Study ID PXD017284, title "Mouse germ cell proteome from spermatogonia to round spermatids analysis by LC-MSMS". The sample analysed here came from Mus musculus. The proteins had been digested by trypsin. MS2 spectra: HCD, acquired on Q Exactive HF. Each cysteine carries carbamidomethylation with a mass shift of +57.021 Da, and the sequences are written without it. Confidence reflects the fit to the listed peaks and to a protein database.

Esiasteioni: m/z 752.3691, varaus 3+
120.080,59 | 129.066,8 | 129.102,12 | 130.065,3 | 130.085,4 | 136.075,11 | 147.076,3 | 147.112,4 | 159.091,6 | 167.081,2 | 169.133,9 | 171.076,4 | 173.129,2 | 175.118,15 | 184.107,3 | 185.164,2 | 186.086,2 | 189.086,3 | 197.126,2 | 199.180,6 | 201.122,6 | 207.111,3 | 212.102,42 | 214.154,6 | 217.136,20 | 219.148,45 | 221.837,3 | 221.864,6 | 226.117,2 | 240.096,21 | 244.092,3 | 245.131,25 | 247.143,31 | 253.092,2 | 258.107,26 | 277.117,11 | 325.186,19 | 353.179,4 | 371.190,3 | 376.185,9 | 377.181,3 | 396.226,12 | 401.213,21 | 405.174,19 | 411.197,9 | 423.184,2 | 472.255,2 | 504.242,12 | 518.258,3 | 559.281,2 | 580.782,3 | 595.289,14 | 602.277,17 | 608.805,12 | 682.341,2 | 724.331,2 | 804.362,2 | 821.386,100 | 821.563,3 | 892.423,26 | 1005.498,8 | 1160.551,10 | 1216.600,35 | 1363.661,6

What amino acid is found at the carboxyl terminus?
Arginine, i.e. R.

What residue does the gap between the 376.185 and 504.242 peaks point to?
The two peaks differ by 128.057; this matches glutamine (Q), residue mass 128.059.

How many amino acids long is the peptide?
20 residues.

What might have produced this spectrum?
1. VFEQISTSFPNLAPEGHPER (99%)

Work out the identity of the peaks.
821.386 → y7
120.080 → imm. F
219.148 → a2
212.102 → PN internal
1216.600 → y11
247.143 → b2
258.107 → EQ internal
892.423 → y8
401.213 → y3
240.096 → EQ-H2O internal
405.174 → FEQ internal
325.186 → PNL internal
175.118 → y1
595.289 → y5
608.805 → y11 2+
504.242 → b4
277.117 → FE internal
376.185 → b3
411.197 → y7 2+
1005.498 → y9
201.122 → IS internal
1363.661 → y12
353.179 → EQI-H2O internal
171.076 → ST-H2O internal
518.258 → FEQI internal
184.107 → PN-CO internal
371.190 → EQI internal
189.086 → ST internal
804.362 → y7-NH3
682.341 → y12 2+
724.331 → y6
423.184 → STSF internal
472.255 → FPNL internal
173.129 → IS-CO internal

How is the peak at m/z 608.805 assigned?
m/z 608.805, ion y11 2+, the last 11 residues (PNLAPEGHPER), charge 2+.

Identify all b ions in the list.
b2, b3 and b4.

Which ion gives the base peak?
Assignment for m/z 821.386: y7, i.e. the last 7 residues (PEGHPER), charge 1+.

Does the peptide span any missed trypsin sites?
None.